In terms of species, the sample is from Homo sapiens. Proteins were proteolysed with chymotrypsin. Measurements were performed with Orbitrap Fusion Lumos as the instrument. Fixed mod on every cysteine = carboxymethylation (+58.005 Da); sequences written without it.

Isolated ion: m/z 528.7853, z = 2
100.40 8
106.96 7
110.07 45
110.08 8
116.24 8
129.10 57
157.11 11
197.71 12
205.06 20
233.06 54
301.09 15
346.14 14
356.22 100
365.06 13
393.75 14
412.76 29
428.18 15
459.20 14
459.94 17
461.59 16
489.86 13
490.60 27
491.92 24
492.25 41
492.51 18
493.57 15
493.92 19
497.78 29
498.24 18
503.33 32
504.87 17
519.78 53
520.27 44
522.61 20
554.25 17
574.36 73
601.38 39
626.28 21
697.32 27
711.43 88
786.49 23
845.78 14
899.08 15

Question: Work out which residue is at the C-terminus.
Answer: T = threonine.

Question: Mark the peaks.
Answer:
m/z 503.33: y4
m/z 574.36: y5
m/z 711.43: y6
m/z 356.22: y6^2
m/z 412.76: y7^2
m/z 233.06: b2
m/z 346.14: b3
m/z 554.25: b5
m/z 205.06: a2
m/z 519.78: precursor-H2O^2
m/z 520.27: precursor-NH3^2
m/z 110.07: immonium H

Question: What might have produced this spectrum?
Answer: CAIHAKRVT
ID confidence: 0.99
Other candidates: none in contention

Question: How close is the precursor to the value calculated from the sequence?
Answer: Computed m/z 528.7846, giving +1.4 ppm error.